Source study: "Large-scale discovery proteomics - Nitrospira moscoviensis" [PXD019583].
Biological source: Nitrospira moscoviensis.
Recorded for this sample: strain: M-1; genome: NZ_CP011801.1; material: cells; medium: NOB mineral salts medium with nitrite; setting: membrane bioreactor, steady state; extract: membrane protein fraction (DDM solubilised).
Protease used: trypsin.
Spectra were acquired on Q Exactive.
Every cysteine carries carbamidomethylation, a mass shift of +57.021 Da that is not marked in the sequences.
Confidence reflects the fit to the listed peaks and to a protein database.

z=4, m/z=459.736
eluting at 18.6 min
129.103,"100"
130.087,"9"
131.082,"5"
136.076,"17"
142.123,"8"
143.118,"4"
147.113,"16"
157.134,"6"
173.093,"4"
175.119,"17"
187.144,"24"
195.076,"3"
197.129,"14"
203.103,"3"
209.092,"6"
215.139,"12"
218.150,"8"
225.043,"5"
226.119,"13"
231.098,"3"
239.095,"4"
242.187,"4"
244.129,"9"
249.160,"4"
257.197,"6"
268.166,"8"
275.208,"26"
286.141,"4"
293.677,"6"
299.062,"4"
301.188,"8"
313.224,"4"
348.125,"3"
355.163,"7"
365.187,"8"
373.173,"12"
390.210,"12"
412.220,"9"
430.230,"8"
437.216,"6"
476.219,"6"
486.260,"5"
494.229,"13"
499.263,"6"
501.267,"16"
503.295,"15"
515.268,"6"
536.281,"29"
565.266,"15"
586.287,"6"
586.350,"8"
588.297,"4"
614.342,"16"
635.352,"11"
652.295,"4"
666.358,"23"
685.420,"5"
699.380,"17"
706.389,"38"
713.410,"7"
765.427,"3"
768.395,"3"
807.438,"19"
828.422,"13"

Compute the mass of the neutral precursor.
First m/z − 1.00728, then × 4: 1834.915 Da.

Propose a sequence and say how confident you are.
DKELSGLRGDLSAEM[Oxidation]AK, probability 99%

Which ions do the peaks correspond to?
129.10 → y1-H2O
536.28 → b10 2+
147.11 → y1
501.27 → y5-CH4SO
565.27 → y5
494.23 → y4
226.12 → b2-H2O
373.17 → b3
244.13 → b2
130.09 → y1-NH3
430.23 → y4-CH4SO
218.15 → y2
365.19 → y3
301.19 → y3-CH4SO
355.16 → b3-H2O
476.22 → y4-H2O
486.26 → b4
588.30 → y6-CH4SO
652.30 → y6
286.14 → GDL internal
348.13 → AEM[Oxidation] internal

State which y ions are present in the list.
y1, y2, y3, y4, y5 and y6.

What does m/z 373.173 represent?
The ion b3 gives the peak at m/z 373.173; it corresponds to the first 3 residues (DKE), charge 1+.

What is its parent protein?
Putative Outer membrane protein, OmpA/MotB family (NITMOv2_0198, A0A0K2G6R5), residues 252 to 268.

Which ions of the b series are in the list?
b2, b3, b4 and b10.